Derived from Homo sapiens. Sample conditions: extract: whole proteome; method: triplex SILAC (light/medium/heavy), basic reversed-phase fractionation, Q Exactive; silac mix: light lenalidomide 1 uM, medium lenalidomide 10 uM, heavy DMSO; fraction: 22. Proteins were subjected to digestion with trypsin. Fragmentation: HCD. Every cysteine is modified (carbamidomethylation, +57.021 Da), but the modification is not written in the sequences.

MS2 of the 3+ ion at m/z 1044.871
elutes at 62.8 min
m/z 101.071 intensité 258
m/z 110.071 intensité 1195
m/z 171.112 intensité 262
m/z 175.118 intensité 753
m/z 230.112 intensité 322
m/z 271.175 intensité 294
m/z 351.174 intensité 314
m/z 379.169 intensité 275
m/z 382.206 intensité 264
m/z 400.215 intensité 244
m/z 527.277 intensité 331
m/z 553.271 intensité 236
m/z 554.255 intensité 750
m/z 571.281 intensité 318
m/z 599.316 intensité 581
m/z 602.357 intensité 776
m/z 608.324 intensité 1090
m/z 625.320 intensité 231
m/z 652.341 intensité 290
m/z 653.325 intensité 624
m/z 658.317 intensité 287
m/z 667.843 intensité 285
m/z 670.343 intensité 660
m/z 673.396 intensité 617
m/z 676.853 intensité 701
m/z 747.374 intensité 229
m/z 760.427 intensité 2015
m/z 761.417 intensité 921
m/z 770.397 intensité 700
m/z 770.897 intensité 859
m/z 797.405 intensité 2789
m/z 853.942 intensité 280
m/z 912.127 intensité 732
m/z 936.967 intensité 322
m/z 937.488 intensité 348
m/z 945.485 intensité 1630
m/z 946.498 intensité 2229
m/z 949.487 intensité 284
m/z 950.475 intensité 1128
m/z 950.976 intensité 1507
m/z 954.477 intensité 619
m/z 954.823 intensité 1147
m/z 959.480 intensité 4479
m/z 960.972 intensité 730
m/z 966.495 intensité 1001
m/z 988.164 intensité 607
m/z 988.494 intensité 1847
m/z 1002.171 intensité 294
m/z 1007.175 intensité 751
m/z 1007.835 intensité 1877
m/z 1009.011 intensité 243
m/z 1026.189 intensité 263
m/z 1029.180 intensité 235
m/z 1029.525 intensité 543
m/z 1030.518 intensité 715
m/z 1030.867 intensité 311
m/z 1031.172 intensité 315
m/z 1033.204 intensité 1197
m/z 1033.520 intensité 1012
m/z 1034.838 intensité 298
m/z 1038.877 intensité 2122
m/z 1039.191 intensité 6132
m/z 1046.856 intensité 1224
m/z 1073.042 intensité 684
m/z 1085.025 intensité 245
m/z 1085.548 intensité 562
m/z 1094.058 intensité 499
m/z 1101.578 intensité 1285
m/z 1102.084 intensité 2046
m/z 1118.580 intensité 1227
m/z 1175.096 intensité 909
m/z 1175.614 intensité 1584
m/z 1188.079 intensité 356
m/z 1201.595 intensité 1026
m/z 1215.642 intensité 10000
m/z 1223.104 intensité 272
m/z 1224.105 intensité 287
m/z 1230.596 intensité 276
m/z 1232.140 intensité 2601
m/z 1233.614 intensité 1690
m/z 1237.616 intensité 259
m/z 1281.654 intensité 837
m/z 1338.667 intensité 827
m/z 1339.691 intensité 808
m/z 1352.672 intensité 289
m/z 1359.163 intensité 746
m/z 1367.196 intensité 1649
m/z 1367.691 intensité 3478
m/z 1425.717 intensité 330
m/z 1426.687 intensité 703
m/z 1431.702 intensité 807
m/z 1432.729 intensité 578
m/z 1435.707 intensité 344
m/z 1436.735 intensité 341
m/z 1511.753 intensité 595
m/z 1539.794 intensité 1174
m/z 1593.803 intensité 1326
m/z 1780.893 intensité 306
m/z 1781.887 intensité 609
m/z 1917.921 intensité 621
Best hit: IGTQGNVNFGGRPQLPGSHPATWSAGGIISR
Reliability: 0.99
Calculated mass: 3131.6013 Da; Share of listed intensity explained: 76%; Bond coverage: 21 of 30; Protein match: Tyrosine-protein kinase SYK (SYK, P43405); Location: 262-292; Residues the ladder does not order: G11-R12, P13-Q14, P16-S18, A21-T22, G26-S30
Fragment annotation: 1215.642 is y(12); 1039.191 is precursor-NH3 3+; 959.480 is b(19) 2+; 1367.691 is y(27) 2+ 13C; 797.405 is y(16) 2+; 1232.140 is y(24) 2+; 946.498 is y(9); 1038.877 is precursor-H2O 3+; 1102.084 is y(22) 2+ 13C; 760.427 is y(8); 988.494 is b(10); 1367.196 is y(27) 2+; 950.976 is b(19)-NH3 2+; 1593.803 is y(16); 1101.578 is y(22) 2+; 1118.580 is y(11); 110.071 is Imm-H; 1539.794 is b(15); 950.475 is b(19)-H2O 2+; 608.324 is y(12) 2+; 1201.595 is b(12); 966.495 is y(19) 2+; 1175.096 is y(23) 2+; 770.897 is b(15) 2+ 13C; 1281.654 is y(25) 2+; 1338.667 is y(26) 2+; 602.357 is y(6); 175.118 is y(1); 1007.175 is y(30) 3+; 554.255 is b(6)-NH3; 1030.518 is y(10)-NH3; 1426.687 is b(14); 676.853 is y(13) 2+; 770.397 is b(15) 2+; 1073.042 is y(21) 2+; 670.343 is b(7); 653.325 is b(7)-NH3; 1917.921 is b(19); 954.477 is y(28) 3+; 673.396 is y(7); 1781.887 is b(18) 13C; 988.164 is y(29) 3+; 599.316 is y(12)-H2O 2+; 1085.548 is b(22)-NH3 2+; 1029.525 is y(10)-H2O; 1094.058 is b(22) 2+; 230.112 is int TQ; 571.281 is b(6); 1780.893 is b(18); 652.341 is b(7)-H2O; 1352.672 is y(13); 667.843 is y(13)-H2O 2+; 853.942 is y(17) 2+; 1230.596 is b(24) 2+; 379.169 is int PGSH; 1223.104 is y(24)-H2O 2+; 382.206 is b(4)-H2O; 171.112 is b(2); 101.071 is Imm-Q; 1085.025 is b(22)-H2O 2+; 400.215 is b(4); 553.271 is b(6)-H2O